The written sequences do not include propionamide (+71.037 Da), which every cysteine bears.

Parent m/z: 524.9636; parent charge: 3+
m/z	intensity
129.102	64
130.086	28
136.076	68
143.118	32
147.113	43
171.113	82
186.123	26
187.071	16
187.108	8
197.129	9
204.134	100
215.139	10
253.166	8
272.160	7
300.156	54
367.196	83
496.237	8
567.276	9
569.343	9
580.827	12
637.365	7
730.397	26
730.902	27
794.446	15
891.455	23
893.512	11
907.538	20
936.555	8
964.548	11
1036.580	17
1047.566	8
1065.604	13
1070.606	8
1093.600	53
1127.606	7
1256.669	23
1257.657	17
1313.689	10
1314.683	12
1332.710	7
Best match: LGEILRPLNAEYGK (confidence 99%)
Chemical formula: C71H117N19O21; Cleavages seen: 11 of 13; Order not shown by the fragments: P7-N9
Interpreted peaks: y1-H2O at 129.10; y1-NH3 at 130.09; immonium Y at 136.08; a2 at 143.12; y1 at 147.11; b2 at 171.11; y2-H2O at 186.12; internal-GE at 187.07; y2-NH3 at 187.11; y2 at 204.13; a3 at 272.16; b3 at 300.16; y3 at 367.20; y4 at 496.24; y5 at 567.28; y10++ at 580.83; y11++ at 637.37; y13++ at 730.40; y13++ M+1 at 730.90; y8 at 891.46; y9 at 1047.57

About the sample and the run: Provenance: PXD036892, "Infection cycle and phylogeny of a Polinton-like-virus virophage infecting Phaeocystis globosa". Conditions of this sample: method: Q Exactive HF. enzyme=trypsin. Note that fragmentation was by HCD.